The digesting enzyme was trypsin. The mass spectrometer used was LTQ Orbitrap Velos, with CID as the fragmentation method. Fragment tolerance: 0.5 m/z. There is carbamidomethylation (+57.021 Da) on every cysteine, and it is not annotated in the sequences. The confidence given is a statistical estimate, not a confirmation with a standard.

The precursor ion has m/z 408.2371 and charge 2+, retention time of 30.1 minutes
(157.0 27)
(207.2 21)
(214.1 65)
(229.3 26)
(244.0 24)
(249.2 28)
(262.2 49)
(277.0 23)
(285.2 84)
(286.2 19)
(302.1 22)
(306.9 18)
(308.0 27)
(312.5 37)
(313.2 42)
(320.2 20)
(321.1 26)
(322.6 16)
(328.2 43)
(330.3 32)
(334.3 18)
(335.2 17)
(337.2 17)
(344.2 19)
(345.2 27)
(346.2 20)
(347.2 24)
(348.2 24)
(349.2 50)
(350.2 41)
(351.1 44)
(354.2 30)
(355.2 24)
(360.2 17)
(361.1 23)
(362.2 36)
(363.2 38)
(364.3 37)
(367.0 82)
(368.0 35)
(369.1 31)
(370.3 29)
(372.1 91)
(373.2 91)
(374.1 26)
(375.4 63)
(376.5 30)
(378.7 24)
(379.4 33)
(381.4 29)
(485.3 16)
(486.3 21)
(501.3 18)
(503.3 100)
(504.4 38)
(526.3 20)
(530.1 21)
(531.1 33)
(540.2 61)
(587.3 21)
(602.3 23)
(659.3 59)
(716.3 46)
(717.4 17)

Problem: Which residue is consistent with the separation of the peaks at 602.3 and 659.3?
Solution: The residue mass of glycine (G) is 57.0, which matches the gap of 57.0.

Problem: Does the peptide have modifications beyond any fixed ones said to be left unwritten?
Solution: Nope.

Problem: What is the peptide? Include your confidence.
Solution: VGGVQLSR (0.99)

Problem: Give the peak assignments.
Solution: b3 (214.1) | y2 (262.2) | b4 (313.2) | y6++ (330.3) | y3 (375.4) | y4-H2O (485.3) | y4-NH3 (486.3) | y4 (503.3) | y4 iso1 (504.4) | y5 (602.3) | y6 (659.3)

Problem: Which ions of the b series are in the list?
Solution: b3 and b4.

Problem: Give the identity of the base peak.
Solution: You are looking at y4 at m/z 503.3, which corresponds to the last 4 residues (QLSR), charge 1+.

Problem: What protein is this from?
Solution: Usher protein (PP_2362, Q88KC8), residues 246 to 253.

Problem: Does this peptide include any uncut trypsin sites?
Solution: None.